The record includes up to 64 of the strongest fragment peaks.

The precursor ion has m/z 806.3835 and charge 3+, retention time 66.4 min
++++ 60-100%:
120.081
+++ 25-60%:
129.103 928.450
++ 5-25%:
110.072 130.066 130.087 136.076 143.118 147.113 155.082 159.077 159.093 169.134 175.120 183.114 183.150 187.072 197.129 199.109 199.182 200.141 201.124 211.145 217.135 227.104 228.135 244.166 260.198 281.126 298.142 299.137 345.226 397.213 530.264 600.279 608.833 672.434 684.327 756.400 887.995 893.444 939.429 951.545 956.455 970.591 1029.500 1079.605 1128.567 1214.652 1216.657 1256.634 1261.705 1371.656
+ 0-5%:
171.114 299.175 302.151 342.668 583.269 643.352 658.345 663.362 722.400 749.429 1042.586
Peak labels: 175.120 (y1+), 684.327 (y6+), 342.668 (y6++), 928.450 (y8+), 1029.500 (y9+), 1128.567 (y10+), 1256.634 (y11+), 1371.656 (y12+), 893.444 (y16++), 187.072 (b2+), 159.077 (a2+), 281.126 (internal PSN-H2O), 299.137 (internal PSN), 302.151 (internal PGF), 530.264 (internal PGFLD), 600.279 (internal PSNPGF), 110.072 (imm H), 120.081 (imm F)
Peptide call: DAFPSNPGFLDQVTPFPSHMGR
Match probability: 90%
Calculated mass: 2416.1270 Da; Bond coverage: 9 of 21; Observed mass: 2416.129 Da; Order taken from the database: D1-A2, F3-N6, P7-L10, P15-F16, P17-G21

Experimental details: For digestion, trypsin was used. Fragmented using HCD.